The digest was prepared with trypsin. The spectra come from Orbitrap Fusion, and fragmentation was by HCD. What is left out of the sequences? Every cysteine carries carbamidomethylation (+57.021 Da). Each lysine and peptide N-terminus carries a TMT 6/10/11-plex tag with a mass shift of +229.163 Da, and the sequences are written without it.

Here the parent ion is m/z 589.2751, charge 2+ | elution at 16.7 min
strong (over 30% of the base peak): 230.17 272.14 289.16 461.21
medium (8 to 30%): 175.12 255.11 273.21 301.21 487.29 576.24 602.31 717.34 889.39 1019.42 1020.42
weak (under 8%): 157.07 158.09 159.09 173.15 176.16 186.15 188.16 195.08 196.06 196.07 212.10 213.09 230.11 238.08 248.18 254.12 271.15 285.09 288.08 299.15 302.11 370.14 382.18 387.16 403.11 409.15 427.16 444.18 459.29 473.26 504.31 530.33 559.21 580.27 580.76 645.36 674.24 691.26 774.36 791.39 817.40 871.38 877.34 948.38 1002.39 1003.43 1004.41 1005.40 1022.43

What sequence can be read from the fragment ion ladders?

A neutral mass of 1176.536 Da follows from the precursor at m/z 589.2751 with charge 2+.

The y ions, taken from the C-terminus, build up from water plus a proton (19.018):
y1 175.12: +156.10 = R
y2 289.16: +114.04 = N
y4 461.21: +172.05 = tentatively D + G, order unknown
y5 576.24: +115.03 = D
y6 691.26: +115.02 = D
y7 877.34: +186.08 = W
What is left from the last y ion to MH+: 300.20 = A with the terminal +229.16

Start at 1.007 (a proton) and follow the b series from the N-terminus:
b1 301.21: +300.20 = A with the terminal +229.16
b2 487.29: +186.08 = W
b3 602.31: +115.02 = D
b4 717.34: +115.03 = D
b5 774.36: +57.02 = G
b6 889.39: +115.03 = D
b7 1003.43: +114.04 = N
Subtracting water and the last b ion from MH+: 156.10 = R

Result: AWDDGDNR, 1176.536 Da (calculated).

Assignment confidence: 99%
Assigned peaks: y1-NH3 at 158.09 | immonium W at 159.09 | y1 at 175.12 | tag ion at 230.17 | y2-H2O at 271.15 | y2-NH3 at 272.14 | a1 at 273.21 | DDG internal at 288.08 | y2 at 289.16 | b1 at 301.21 | WD internal at 302.11 | y3-NH3 at 387.16 | DDGD internal at 403.11 | y4-NH3 at 444.18 | a2 at 459.29 | y4 at 461.21 | b2 at 487.29 | y5-NH3 at 559.21 | y5 at 576.24 | precursor-H2O 2+ at 580.27 | precursor-NH3 2+ at 580.76 | b3 at 602.31 | y6-NH3 at 674.24 | y6 at 691.26 | b4 at 717.34 | b5 at 774.36 | b6-H2O at 871.38 | y7 at 877.34 | b6 at 889.39 | b7 at 1003.43